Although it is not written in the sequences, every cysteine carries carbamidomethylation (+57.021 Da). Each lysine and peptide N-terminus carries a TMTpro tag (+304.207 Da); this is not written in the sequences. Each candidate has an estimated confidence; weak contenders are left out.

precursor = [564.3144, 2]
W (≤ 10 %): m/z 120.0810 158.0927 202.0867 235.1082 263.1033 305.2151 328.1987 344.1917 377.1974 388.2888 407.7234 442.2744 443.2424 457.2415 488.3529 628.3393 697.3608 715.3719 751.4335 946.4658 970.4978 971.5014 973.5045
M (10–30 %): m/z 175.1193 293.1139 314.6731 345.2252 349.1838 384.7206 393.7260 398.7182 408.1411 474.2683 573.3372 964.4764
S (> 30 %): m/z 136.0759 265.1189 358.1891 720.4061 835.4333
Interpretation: FALDMAR (90%)
Mods: only the fixed ones
Monoisotopic mass: 1126.6130 Da
Intensity explained: 7%
Backbone bonds with an ion: 2 of 6
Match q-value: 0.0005
Source protein: Scaffold protein ILK (Ilk, O55222)
Position in protein: 297-303
Taxon: Mus musculus
Stretches of unproven order: F1-D4, M5-A6
Explained peaks: 175.1193 y1 +R | 377.1974 y3 +MA | 751.4335 b4 | 158.0927 y1-NH3 | 120.0810 imm F | 305.2151 intact tag

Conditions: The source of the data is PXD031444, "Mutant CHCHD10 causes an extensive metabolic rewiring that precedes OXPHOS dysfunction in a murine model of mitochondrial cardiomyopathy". The sample analysed here came from Mus musculus. Conditions of this sample: material: heart. The protease used was trypsin. Tandem mass spectra were obtained on Orbitrap Fusion Lumos by means of HCD fragmentation.